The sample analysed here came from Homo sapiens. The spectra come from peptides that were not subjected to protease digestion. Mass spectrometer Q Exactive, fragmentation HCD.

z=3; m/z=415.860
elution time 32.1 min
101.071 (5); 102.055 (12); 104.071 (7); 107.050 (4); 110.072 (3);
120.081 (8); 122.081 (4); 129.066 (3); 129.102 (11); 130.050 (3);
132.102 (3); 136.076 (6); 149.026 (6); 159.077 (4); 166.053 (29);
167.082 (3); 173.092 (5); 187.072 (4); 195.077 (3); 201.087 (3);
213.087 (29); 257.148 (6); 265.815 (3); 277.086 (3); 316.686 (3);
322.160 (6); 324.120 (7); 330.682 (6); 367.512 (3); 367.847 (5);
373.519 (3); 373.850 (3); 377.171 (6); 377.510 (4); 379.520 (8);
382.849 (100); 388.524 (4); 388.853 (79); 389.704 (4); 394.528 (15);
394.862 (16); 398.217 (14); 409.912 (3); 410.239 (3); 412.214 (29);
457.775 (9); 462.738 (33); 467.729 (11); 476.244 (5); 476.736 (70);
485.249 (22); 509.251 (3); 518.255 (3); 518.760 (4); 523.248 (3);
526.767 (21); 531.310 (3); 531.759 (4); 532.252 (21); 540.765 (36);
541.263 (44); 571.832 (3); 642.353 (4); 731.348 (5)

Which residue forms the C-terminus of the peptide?
Methionine (M)

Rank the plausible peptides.
AERRFYEQM(+15.99)
Match confidence: very strong
Runners-up: n/a

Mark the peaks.
y1 166.05 | y7^2+ 523.25 | b2 201.09 | b4^2+ 257.15 | b5^2+ 330.68 | b6^2+ 412.21 | b7^2+ 476.74 | b8^2+ 540.77 | y2-NH3 277.09 | b5-H2O 642.35 | b7-H2O^2+ 467.73 | b8-H2O^2+ 531.76 | b8-NH3^2+ 532.25 | a2 173.09 | parent-CH4SO^3+ 394.53 | immonium Q 101.07 | immonium E 102.06 | immonium F 120.08 | immonium Y 136.08 | parent-CH4SO^3+ isotope 394.86 | b8^2+ isotope 541.26